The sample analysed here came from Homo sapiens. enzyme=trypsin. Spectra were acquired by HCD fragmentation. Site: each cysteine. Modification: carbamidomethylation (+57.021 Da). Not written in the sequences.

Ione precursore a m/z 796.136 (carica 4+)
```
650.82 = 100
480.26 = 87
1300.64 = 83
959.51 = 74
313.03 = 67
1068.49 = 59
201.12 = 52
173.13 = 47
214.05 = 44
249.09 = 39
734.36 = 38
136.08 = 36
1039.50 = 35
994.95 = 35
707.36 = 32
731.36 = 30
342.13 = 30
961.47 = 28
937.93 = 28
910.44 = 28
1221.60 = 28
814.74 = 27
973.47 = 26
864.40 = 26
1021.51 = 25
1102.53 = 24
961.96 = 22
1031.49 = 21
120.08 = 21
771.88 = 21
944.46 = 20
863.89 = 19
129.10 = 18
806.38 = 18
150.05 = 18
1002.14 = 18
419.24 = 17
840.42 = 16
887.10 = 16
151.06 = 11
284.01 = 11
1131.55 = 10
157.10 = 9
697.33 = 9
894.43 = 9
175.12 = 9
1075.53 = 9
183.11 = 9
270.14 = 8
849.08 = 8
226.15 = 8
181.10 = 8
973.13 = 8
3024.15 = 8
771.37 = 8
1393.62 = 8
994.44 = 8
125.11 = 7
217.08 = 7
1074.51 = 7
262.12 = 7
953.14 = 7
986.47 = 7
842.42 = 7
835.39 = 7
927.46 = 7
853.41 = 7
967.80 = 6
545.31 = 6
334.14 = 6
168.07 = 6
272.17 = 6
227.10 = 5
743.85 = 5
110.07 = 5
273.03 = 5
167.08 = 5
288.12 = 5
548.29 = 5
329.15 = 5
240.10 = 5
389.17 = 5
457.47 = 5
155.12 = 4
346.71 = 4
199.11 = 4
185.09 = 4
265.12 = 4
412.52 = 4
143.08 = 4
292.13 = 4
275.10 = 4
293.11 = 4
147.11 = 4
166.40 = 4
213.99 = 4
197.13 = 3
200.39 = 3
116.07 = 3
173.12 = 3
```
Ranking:
- LSSTADTPM[Oxidation]LAGVSEYELPEDPKWEFPR (probable, 90%)
PTMs: oxidation on M9
Elemental formula: C142H213N33O48S
Calculated mass: 3180.4961 Da
Source protein: Fibroblast growth factor receptor 2 (FGFR2, P21802)
Position in protein: 451-478
Taxon: Homo sapiens
Neutral mass: 3180.515 Da
Order taken from the database: L1-S2, S3-M9, L10-A11, G12-E15, P19-D21, P22-K23
Peak labels:
m/z 650.82: y(10)^2
m/z 480.26: y(7)^2
m/z 1300.64: y(10)
m/z 959.51: y(7)
m/z 201.12: b(2)
m/z 173.13: a(2)
m/z 734.36: y(5)
m/z 136.08: imm Y
m/z 1039.50: y(17)^2
m/z 707.36: y(11)^2
m/z 342.13: internal PED
m/z 120.08: imm F
m/z 771.88: y(12)^2
m/z 419.24: y(3)
m/z 1131.55: y(19)^2
m/z 175.12: y(1)
m/z 183.11: b(2)-H2O
m/z 270.14: b(3)-H2O
m/z 853.41: y(13)^2
m/z 272.17: y(2)
m/z 288.12: internal TAD
m/z 548.29: y(4)
m/z 389.17: internal TADT